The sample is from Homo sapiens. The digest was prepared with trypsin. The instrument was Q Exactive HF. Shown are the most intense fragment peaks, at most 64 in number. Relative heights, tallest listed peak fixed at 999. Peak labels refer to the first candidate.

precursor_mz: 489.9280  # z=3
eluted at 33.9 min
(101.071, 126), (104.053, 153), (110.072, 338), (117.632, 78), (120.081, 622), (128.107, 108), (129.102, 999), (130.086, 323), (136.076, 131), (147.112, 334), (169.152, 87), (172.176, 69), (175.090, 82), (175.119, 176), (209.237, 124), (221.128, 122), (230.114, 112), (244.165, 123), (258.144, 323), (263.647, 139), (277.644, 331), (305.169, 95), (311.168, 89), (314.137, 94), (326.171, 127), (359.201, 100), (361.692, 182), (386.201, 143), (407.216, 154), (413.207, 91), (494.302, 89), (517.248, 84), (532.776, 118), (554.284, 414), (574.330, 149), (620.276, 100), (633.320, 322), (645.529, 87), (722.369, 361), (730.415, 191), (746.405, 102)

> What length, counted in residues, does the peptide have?
It has 12 residues.

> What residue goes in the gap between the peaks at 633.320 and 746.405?
The gap comes to 113.085. The residue that fits is leucine or isoleucine (L/I), residue mass 113.084.

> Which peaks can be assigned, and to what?
y1 147.112, y5 633.320, y6 746.405, b3 407.216, b4 554.284, b4++ 277.644, b5++ 326.171, b6 722.369, b6++ 361.692, b9++ 532.776, y1-H2O 129.102, y1-NH3 130.086, y2-NH3 258.144, y3-H2O 386.201, internal TQ 230.114, imm. Q 101.071, imm. H 110.072, imm. F 120.081

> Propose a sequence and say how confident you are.
#1 (ac)-AHRFPALTQEQK, high

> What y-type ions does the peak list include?
y1, y5 and y6.

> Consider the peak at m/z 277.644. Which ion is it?
Ion b4++ is the peak at m/z 277.644: the first 4 residues (AHRF), charge 2+.